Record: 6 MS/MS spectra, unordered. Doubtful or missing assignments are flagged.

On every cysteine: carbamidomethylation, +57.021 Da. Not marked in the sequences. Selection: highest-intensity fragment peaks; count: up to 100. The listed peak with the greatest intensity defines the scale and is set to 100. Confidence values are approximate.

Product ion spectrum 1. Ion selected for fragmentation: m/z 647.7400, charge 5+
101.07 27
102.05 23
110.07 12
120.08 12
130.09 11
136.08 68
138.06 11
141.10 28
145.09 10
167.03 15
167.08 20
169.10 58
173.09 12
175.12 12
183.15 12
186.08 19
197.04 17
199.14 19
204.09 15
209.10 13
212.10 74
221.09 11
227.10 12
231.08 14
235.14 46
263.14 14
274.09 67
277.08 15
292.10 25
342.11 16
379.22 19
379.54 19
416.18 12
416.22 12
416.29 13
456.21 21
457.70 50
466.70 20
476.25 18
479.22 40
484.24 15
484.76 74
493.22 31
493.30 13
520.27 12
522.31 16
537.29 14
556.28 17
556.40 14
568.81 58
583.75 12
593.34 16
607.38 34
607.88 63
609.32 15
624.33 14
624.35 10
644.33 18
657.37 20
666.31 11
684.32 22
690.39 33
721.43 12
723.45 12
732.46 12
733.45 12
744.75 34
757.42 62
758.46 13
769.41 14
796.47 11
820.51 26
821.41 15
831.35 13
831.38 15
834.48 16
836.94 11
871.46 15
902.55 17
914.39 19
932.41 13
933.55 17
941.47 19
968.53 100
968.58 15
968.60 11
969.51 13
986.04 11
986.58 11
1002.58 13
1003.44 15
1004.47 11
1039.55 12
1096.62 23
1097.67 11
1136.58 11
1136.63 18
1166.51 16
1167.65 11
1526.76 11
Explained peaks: 175.12 (y1 +R); 416.29 (y3 +LK); 757.42 (y6 +PED); 379.22 (y6^2); 871.46 (y7 +N); 968.53 (y8 +P); 484.76 (y8^2); 1039.55 (y9 +A); 520.27 (y9^2); 568.81 (y10^2 +P); 379.54 (y10^3); 836.94 (y15^2); 657.37 (y18^3 +ILA); 690.39 (y19^3 +V); 744.75 (y20^3 +Y); 169.10 (b2 +AP); 456.21 (b5 +SAE); 684.32 (b7 +VE); 831.35 (b8 +M[+15.9949]); 932.41 (b9 +T); 1003.44 (b10 +A); 1166.51 (b11 +Y); 476.25 (y8-NH3^2); 624.33 (y11-NH3^2); 666.31 (b7-H2O); 914.39 (b9-H2O); 941.47 (b18-H2O^2); 141.10 (a2); 644.33 (parent-NH3^5); 101.07 (Q immonium); 110.07 (H immonium); 136.08 (Y immonium)
Matches:
1. APSAEVEM[+15.9949]TAYVILAHVTAQPAPNPEDLKR | 99%
PTMs: oxidation on M8 | Theoretical neutral mass: 3233.6391 Da | Mass error: +7.6 ppm

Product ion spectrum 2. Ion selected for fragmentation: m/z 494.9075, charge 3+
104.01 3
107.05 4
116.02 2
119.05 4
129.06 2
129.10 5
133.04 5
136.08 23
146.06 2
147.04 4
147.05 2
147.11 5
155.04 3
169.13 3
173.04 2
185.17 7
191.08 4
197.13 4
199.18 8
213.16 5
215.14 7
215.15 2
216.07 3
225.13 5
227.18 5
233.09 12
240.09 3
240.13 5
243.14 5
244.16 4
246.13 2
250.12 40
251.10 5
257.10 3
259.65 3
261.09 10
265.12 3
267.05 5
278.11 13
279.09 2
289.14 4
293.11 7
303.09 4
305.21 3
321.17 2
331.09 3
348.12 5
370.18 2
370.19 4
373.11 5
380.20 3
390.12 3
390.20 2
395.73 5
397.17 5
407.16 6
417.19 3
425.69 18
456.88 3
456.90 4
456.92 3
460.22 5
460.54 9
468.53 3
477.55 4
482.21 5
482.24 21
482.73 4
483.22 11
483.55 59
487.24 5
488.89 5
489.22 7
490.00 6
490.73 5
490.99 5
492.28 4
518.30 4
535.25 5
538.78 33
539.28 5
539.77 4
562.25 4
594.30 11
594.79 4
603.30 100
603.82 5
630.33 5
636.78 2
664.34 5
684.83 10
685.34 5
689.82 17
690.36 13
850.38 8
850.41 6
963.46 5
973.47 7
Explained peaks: 147.11 (y1 +K); 518.30 (y4 +NTR); 259.65 (y4^2); 690.36 (y6 +GD); 425.69 (y7^2 +C); 963.46 (y8 +L); 482.24 (y8^2); 538.78 (y9^2 +L); 603.30 (y10^2 +E); 684.83 (y11^2 +Y); 278.11 (b2 +NY); 407.16 (b3 +E); 850.38 (b7); 129.10 (y1-H2O); 417.19 (y7-NH3^2); 594.30 (y10-H2O^2); 594.79 (y10-NH3^2); 261.09 (b2-NH3); 390.12 (b3-NH3); 250.12 (a2); 488.89 (parent-H2O^3); 489.22 (parent-NH3^3); 199.18 (internal LL-CO); 227.18 (internal LL); 136.08 (Y immonium)
Matches:
1. NYELLCGDNTRK | 99%
PTMs: only the fixed ones | Theoretical neutral mass: 1481.6933 Da | Mass error: +5.0 ppm

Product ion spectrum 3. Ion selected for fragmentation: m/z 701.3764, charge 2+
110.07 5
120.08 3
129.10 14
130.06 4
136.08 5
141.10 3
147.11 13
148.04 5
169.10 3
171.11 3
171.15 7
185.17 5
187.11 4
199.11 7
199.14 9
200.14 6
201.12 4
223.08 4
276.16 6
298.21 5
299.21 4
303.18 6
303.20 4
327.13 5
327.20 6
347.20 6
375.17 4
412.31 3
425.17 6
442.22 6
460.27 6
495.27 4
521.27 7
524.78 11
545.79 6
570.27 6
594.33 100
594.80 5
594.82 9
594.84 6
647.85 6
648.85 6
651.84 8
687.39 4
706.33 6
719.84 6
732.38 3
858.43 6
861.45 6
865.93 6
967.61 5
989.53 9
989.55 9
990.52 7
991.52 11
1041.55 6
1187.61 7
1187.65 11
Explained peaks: none
Matches: not identified

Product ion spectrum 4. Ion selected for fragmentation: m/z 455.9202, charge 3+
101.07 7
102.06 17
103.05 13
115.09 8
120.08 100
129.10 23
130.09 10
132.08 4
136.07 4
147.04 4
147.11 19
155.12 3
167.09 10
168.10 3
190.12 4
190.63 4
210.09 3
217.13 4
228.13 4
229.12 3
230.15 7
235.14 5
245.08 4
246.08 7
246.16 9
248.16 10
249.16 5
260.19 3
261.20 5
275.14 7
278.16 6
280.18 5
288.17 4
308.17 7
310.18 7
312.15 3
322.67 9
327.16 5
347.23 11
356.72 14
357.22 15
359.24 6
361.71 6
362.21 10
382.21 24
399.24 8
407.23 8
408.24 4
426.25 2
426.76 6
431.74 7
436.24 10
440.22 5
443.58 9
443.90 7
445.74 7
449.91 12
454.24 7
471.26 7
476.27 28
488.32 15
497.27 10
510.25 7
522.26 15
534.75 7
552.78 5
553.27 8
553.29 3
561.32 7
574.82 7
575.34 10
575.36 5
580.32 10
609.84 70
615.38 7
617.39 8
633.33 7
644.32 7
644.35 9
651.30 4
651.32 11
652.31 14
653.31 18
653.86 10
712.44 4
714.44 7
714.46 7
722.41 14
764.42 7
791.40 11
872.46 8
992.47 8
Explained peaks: none
Matches: no reliable match

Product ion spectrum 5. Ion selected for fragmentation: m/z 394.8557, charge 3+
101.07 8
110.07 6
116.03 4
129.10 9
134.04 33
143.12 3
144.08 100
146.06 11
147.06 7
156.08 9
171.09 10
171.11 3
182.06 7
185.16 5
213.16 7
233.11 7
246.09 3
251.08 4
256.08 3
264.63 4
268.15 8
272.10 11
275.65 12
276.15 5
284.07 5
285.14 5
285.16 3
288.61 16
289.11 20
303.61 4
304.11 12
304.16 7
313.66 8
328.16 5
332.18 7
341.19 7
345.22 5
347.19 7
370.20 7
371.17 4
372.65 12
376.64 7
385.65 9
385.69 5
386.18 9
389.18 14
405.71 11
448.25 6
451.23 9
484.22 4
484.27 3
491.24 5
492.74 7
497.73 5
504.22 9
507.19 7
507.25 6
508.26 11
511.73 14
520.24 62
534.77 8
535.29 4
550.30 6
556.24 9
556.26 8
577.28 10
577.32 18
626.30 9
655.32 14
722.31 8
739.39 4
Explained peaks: none
Matches: not identified

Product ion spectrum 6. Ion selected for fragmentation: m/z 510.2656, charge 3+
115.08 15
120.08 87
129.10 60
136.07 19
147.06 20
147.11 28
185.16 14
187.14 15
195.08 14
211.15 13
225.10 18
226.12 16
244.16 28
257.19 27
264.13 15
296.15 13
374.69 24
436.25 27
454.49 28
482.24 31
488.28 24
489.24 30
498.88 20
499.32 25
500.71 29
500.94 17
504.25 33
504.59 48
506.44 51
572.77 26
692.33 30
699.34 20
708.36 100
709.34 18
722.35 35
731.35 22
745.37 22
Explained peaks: none
Matches: unassigned

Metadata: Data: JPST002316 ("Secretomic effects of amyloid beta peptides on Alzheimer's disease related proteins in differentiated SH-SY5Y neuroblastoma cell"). Material from Homo sapiens was analysed. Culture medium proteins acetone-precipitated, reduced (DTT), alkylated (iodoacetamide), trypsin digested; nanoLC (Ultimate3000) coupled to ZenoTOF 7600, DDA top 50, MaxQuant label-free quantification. Proteins were digested with trypsin. Fragmentation = HCD.